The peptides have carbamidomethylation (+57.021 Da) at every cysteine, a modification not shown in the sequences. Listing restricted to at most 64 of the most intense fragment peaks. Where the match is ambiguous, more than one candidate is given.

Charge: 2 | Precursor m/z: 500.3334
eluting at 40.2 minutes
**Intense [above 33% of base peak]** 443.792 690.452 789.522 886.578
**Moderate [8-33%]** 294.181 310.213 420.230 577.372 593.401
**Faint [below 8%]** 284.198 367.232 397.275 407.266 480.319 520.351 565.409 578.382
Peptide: IPVLGLLFK (confidence 0.99)
Monoisotopic mass: 998.6528 Da | Error: -0.6 ppm | Cleavages seen: 7 of 8 | Taxon: Myxococcus xanthus | Stretches of unproven order: F8-K9
Identified fragments:
- 284.198: int(LGL)
- 294.181: y2
- 310.213: b3
- 367.232: int(PVLG)
- 407.266: y3
- 443.792: y8++
- 480.319: b5
- 520.351: y4
- 565.409: a6
- 577.372: y5
- 593.401: b6
- 690.452: y6
- 789.522: y7
- 886.578: y8

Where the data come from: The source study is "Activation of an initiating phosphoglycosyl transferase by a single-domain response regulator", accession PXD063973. The origin of the sample is Myxococcus xanthus DK 1622. Digestion: trypsin. Acquisition: HCD on Orbitrap Exploris 480.